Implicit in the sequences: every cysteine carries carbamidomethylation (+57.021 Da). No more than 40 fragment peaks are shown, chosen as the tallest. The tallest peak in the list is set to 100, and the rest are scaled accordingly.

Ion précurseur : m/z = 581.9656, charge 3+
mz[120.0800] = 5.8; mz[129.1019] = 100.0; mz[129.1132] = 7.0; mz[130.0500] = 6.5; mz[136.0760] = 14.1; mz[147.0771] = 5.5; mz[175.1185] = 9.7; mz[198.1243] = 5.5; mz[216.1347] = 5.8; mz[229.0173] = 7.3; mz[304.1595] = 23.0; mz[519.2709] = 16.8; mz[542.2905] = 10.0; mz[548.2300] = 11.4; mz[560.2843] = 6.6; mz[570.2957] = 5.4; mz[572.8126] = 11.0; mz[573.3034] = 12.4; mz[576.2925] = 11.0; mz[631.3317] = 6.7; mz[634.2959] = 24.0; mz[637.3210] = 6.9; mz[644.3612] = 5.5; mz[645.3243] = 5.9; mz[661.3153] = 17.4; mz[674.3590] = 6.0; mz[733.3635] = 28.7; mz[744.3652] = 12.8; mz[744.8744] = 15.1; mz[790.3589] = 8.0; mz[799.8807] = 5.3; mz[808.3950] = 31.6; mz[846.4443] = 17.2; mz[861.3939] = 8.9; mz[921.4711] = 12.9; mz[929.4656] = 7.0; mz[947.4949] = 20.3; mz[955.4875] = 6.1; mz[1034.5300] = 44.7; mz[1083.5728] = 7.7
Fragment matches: 175.12 y1 +R, 304.16 y2 +E, 548.23 y4 +ED, 661.32 y5 +L, 790.36 y6 +E, 861.39 y7 +A, 744.37 y12++, 808.40 y13++ +Q, 1083.57 b9, 542.29 b9++, 799.88 y13-NH3++, 120.08 b2-H2O++, 576.29 parent-NH3+++, 129.11 immonium R
Match: KQVRELEAELEDER
Confidence: 0.99
Modified residues: none
Error: -2.8 ppm
Matched intensity: 30%
Cleavages seen: 8 of 13
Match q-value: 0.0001
Source protein: Myosin-10 (MYH10, P35580)
Location: 1596-1609
Observed mass: 1742.875 Da
Likely co-fragmented peptide: KSTLVDALCR, charge 2, m/z 581.81; its peaks: 216.13 b2, 519.27 y4, 634.30 y5, 644.36 b6, 733.36 y6, 846.44 y7, 947.49 y8, 1034.53 y9

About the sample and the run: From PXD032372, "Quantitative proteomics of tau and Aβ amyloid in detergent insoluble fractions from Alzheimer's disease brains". The sample is from Homo sapiens. Sarkosyl-insoluble pellets from frontal cortex of Alzheimer's disease brains were analysed by quantitative proteomics to measure amyloid-beta and tau peptides and their modifications. All runs are from AD brains; there is no control group. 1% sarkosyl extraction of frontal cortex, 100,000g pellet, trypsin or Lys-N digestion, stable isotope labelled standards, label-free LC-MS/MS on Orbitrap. Conditions of this sample: material: frontal cortex; clinical group: Alzheimer's disease. Digestion protease: Lys-N. Fragment spectra were generated by HCD and measured on Orbitrap Eclipse.